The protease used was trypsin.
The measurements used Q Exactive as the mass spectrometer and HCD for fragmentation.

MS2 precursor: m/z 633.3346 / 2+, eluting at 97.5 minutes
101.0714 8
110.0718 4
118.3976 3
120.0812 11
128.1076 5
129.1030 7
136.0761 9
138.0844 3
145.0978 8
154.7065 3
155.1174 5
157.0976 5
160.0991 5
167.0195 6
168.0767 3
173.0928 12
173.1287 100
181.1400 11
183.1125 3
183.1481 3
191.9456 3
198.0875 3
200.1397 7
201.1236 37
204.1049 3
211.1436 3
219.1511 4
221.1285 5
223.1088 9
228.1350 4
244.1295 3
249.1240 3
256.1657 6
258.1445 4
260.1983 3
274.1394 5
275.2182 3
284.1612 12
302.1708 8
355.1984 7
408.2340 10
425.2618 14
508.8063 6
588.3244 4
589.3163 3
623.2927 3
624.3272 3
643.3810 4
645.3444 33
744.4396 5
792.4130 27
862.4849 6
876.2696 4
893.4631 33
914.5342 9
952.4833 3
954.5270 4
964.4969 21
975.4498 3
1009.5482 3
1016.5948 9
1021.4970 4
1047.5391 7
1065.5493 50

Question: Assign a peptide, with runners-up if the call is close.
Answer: TVTATFGYPFR[+6.0201]
Assignment confidence: very high
Also possible: none close

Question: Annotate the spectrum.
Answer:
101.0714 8 unknown
110.0718 4 unknown
118.3976 3 unknown
120.0812 11 imm. F
128.1076 5 unknown
129.1030 7 unknown
136.0761 9 imm. Y
138.0844 3 unknown
145.0978 8 TA-CO internal
154.7065 3 unknown
155.1174 5 unknown
157.0976 5 unknown
160.0991 5 unknown
167.0195 6 unknown
168.0767 3 unknown
173.0928 12 TA internal
173.1287 100 a2
181.1400 11 y1
183.1125 3 b2-H2O
183.1481 3 unknown
191.9456 3 unknown
198.0875 3 unknown
200.1397 7 unknown
201.1236 37 b2
204.1049 3 unknown
211.1436 3 unknown
219.1511 4 unknown
221.1285 5 TF-CO internal
223.1088 9 unknown
228.1350 4 unknown
244.1295 3 unknown
249.1240 3 TF internal
256.1657 6 unknown
258.1445 4 unknown
260.1983 3 unknown
274.1394 5 TAT internal
275.2182 3 unknown
284.1612 12 b3-H2O
302.1708 8 b3
355.1984 7 b4-H2O
408.2340 10 y3-NH3
425.2618 14 y3
508.8063 6 unknown
588.3244 4 y4
589.3163 3 unknown
623.2927 3 unknown
624.3272 3 p-H2O 2+
643.3810 4 unknown
645.3444 33 y5
744.4396 5 unknown
792.4130 27 y6
862.4849 6 unknown
876.2696 4 unknown
893.4631 33 y7
914.5342 9 unknown
952.4833 3 unknown
954.5270 4 unknown
964.4969 21 y8
975.4498 3 unknown
1009.5482 3 unknown
1016.5948 9 unknown
1021.4970 4 unknown
1047.5391 7 y9-H2O
1065.5493 50 y9

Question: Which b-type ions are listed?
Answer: b2 and b3.

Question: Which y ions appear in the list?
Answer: y1, y3, y4, y5, y6, y7, y8 and y9.